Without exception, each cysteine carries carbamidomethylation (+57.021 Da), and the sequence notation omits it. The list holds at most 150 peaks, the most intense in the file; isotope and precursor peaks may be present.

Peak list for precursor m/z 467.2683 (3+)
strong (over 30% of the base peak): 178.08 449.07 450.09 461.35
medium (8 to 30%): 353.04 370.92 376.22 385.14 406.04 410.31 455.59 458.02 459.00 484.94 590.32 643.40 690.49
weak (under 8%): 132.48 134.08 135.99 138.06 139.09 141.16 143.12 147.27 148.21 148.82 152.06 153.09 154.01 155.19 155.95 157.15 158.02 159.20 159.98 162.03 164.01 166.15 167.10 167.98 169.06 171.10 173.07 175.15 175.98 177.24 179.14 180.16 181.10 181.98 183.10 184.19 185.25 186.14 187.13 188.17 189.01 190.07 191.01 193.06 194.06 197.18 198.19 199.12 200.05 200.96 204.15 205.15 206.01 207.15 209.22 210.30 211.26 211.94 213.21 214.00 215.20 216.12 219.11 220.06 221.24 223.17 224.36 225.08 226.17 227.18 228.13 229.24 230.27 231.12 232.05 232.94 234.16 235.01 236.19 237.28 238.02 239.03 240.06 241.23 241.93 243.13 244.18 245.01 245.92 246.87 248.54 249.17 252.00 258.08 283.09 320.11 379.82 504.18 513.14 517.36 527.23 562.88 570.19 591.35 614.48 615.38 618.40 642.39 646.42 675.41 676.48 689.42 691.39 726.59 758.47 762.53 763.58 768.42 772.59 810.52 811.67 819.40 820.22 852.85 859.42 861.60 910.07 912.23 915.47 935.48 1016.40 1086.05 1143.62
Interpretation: LQDKSVNIQLNK [favoured, 80%]
Observed mass: 1398.783 Da
Fragment assignments:
- 458.02: y8^2
- 643.40: a6 or y11^2
- 461.35: p-H2O^3

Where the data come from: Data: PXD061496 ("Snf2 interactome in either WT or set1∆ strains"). Biological source: Saccharomyces cerevisiae. Sample conditions: material: Snf2-GFP affinity purification; extract: GFP nanobody pull-down, in-gel trypsin digest. Protease: trypsin. Measurements were performed with Orbitrap Fusion as the instrument. Low-resolution MS/MS; allow 0.5 m/z on fragment masses.